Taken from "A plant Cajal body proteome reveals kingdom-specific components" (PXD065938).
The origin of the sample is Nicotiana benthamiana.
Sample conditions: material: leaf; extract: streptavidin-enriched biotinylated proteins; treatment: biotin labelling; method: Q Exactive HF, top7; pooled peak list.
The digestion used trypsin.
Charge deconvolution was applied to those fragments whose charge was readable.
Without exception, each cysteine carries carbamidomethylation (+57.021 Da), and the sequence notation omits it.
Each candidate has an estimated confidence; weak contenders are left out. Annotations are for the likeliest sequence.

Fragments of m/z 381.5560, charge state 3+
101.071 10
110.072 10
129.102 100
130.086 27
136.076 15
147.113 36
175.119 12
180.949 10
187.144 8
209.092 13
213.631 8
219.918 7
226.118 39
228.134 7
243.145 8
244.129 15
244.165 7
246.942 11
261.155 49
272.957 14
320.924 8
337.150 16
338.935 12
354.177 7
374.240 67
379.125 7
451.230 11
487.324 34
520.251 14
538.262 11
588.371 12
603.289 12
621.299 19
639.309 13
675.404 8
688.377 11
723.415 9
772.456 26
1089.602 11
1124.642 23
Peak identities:
m/z 129.10: y1-H2O
m/z 374.24: y3
m/z 261.16: y2
m/z 226.12: b4-NH3 2+
m/z 147.11: y1
m/z 487.32: y4
m/z 130.09: y1-NH3
m/z 772.46: y7
m/z 244.13: y2-NH3
m/z 639.31: b6-NH3
m/z 588.37: y5
m/z 538.26: b5-NH3
m/z 451.23: b4-NH3
m/z 101.07: a1
m/z 243.15: y2-H2O
m/z 675.40: y6
m/z 244.17: y4 2+
m/z 228.13: internal-LN
m/z 354.18: b3-NH3
Ranked matches:
1) QNKPSTLLNK: firm
Theoretical neutral mass: 1141.6455 Da
Precursor error: +0.6 ppm
Backbone bonds with an ion: 7 of 9
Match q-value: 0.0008
Neutral mass: 1141.646 Da
Residues the ladder does not order: Q1-K3